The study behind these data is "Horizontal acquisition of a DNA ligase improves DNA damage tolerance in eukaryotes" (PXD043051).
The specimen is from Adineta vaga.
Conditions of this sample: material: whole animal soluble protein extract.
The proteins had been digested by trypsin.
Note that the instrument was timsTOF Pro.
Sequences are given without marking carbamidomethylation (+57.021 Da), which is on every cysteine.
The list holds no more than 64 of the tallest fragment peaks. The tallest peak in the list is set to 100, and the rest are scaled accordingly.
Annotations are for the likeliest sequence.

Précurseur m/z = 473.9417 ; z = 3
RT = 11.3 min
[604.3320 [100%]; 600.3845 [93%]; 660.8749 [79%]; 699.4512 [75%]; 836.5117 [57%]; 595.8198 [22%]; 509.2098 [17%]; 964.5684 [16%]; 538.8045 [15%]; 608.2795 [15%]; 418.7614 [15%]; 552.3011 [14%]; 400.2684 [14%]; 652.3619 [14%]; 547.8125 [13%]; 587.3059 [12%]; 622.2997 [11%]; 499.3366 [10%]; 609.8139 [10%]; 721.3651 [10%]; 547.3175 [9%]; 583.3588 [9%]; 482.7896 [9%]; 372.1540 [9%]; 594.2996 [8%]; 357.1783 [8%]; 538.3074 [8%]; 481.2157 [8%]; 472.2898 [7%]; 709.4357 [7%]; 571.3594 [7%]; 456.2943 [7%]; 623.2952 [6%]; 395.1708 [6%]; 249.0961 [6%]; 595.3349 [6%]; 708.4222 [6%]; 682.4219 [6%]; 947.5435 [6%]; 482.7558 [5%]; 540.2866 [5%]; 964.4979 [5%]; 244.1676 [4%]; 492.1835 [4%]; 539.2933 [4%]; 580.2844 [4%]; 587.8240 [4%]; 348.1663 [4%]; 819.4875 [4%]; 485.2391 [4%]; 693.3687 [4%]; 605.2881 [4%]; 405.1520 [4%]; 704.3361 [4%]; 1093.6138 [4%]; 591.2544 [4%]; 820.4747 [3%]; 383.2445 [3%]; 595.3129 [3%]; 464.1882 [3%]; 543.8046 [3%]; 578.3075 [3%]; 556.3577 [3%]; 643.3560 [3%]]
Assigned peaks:
244.17  y2 +PK
400.27  y3 +R
499.34  y4 +V
600.38  y5 +T
699.45  y6 +V
836.51  y7 +H
418.76  y7^2
964.57  y8 +Q
482.79  y8^2
1093.61  y9 +E
604.33  y10^2 +N
660.87  y11^2 +L
721.37  b6
383.24  y3-17
583.36  y5-17
682.42  y6-17
819.49  y7-17
947.54  y8-17
538.31  y9-18^2
595.82  y10-17^2
652.36  y11-17^2
704.34  b6-17
693.37  a6
357.18  int LNE
372.15  int NEQ
395.17  int EQH
456.29  int VTVR
485.24  int LNEQ
509.21  int NEQH
Peptide matches:
#1 VLNEQHVTVRPK (prob. 0.99)
Mods: none
Error: +2.7 ppm
Explained intensity: 73%
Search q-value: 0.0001
Neutral mass: 1418.803 Da